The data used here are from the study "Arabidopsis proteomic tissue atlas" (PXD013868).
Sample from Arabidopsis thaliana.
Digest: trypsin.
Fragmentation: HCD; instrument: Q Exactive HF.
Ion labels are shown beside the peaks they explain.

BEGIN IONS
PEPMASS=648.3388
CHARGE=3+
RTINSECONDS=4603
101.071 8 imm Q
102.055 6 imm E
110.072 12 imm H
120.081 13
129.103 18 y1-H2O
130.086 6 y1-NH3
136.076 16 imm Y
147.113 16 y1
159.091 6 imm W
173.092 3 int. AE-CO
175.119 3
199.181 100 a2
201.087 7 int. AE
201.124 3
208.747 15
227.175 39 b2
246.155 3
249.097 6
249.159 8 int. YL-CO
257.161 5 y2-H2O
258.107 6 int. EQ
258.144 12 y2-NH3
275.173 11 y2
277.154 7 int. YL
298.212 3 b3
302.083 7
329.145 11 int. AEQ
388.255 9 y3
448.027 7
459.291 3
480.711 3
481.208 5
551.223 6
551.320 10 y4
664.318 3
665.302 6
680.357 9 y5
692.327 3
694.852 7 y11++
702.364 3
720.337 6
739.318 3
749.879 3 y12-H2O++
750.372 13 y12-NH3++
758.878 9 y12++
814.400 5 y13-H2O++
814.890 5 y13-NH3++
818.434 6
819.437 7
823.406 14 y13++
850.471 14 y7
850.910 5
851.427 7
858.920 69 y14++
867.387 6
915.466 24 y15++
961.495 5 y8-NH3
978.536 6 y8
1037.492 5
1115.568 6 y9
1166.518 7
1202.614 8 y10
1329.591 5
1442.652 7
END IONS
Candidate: ILAEQWSHQGIEYLQK (99%)
Molecular formula: C89H135N23O26
Calculated monoisotopic mass: 1941.9949 Da
Precursor error: -0.1 ppm
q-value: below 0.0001
Observed mass: 1941.995 Da